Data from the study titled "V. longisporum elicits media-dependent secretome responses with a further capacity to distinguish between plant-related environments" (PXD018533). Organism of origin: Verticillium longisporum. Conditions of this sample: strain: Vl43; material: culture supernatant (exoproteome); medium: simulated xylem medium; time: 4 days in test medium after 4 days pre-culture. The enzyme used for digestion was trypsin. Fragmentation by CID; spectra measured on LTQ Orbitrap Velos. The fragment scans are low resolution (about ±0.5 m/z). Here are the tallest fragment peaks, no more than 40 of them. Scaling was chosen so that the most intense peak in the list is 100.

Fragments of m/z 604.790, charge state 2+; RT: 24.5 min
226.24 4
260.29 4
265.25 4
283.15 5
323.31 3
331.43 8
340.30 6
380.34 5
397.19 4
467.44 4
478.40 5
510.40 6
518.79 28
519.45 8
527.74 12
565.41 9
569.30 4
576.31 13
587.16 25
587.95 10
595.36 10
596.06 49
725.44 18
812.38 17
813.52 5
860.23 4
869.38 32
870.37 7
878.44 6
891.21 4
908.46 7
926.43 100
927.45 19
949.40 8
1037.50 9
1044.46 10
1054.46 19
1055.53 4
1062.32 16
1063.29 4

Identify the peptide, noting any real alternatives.
GPQGGSC[Carbamidomethyl]SFALK
Conf.: high, 99%

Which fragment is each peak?
260.29 y2 | 331.43 y3 | 478.40 y4 | 565.41 y5 | 725.44 y6 | 812.38 y7 | 869.38 y8 | 926.43 y9 | 1054.46 y10 | 527.74 y10²⁺ | 576.31 y11²⁺ | 283.15 b3 | 340.30 b4 | 397.19 b5 | 878.44 b9 | 949.40 b10 | 1062.32 b11 | 908.46 y9-H2O | 1037.50 y10-NH3 | 518.79 y10-H2O²⁺ | 265.25 b3-H2O | 323.31 b4-NH3 | 380.34 b5-NH3 | 860.23 b9-H2O | 1044.46 b11-H2O | 596.06 precursor-H2O²⁺ | 813.52 y7+i | 870.37 y8+i | 927.45 y9+i | 1055.53 y10+i | 1063.29 b11+i

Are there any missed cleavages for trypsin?
The peptide contains none.

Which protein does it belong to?
Peptide hydrolase (HYQ45_011576, A0A8I2ZDW7), residues 159 to 170 (other genes whose proteins hold it: 4).

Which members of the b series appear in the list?
b3, b4, b5, b9, b10 and b11.